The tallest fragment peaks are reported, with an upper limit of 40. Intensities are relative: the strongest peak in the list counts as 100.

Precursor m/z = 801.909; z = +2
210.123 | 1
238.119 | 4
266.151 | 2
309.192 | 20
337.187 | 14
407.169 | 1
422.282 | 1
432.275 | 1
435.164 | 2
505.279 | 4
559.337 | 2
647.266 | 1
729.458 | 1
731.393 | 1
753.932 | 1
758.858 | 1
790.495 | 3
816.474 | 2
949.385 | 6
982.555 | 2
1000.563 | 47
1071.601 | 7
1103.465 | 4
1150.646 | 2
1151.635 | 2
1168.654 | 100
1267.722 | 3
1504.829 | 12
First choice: AS[+79.9663]PVPAPSSGLHAAVR[+6.0201] (very high)
Modifications: phosphorylation on S2 and a heavy SILAC label on R16
Matched intensity: 79%
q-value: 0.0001
Protein match: NHS-like protein 3 (NHSL3, Q9P206)
Protein positions: 861-876
Species: Homo sapiens
Fragment assignments:
238.12  b(3)-H3PO4+
266.15  internal PAP
337.19  b(4)-H3PO4+
407.17  a(4)+
422.28  y(4)+
435.16  b(4)+
505.28  b(6)-H3PO4+
559.34  y(5)+
816.47  y(8)+
982.56  y(10)-H2O+
1000.56  y(10)+
1071.60  y(11)+
1150.65  y(12)-H2O+
1151.64  y(12)-NH3+
1168.65  y(12)+
1267.72  y(13)+

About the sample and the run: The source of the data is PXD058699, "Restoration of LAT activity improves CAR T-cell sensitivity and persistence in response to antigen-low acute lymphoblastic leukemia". Sample: Homo sapiens. The digest was prepared with trypsin. The experiment used Q Exactive HF-X as its mass spectrometer. Fragment peaks have been charge-reduced to 1+ wherever their charge could be determined.